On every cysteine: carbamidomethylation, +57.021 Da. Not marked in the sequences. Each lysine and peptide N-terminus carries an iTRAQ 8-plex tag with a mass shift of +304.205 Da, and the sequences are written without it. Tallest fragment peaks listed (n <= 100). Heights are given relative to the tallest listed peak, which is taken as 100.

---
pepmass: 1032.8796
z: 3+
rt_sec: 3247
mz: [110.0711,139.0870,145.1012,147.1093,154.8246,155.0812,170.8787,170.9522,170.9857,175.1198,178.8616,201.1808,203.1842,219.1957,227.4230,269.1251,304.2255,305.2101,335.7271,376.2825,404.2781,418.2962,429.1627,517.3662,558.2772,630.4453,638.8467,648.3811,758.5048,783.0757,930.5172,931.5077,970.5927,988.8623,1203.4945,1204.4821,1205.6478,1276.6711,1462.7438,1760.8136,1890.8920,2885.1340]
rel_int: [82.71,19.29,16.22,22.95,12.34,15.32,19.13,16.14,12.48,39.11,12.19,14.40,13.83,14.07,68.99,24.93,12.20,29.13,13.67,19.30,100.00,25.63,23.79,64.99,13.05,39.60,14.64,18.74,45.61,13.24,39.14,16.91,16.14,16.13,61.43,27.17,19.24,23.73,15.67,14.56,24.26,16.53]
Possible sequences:
* VILQPDVHPGNCWAFQGPQGFAVVR (confidence 99%)
Molecular formula: C135[13C]7H214N39[15N]O36S | Precursor mass error: +3.2 ppm | Precursor neutral mass: 3095.617 Da
Marked peaks: 175.1198 (y1), 648.3811 (y6), 930.5172 (y9), 1205.6478 (y11), 1276.6711 (y12), 638.8467 (y12(2+)), 1462.7438 (y13), 1890.8920 (y17), 404.2781 (b1), 517.3662 (b2), 630.4453 (b3), 758.5048 (b4), 970.5927 (b6), 376.2825 (a1), 155.0812 (int. PG), 269.1251 (int. PGN), 110.0711 (immonium H), 305.2101 (intact tag)

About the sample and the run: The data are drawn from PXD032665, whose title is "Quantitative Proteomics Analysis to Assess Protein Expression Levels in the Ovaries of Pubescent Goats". Sample from Capra hircus. Conditions of this sample: strain: Anhui white goat; material: ovary; itraq mix: prepubertal and pubertal ovaries. For digestion, trypsin was used. Source instrument: Q Exactive HF.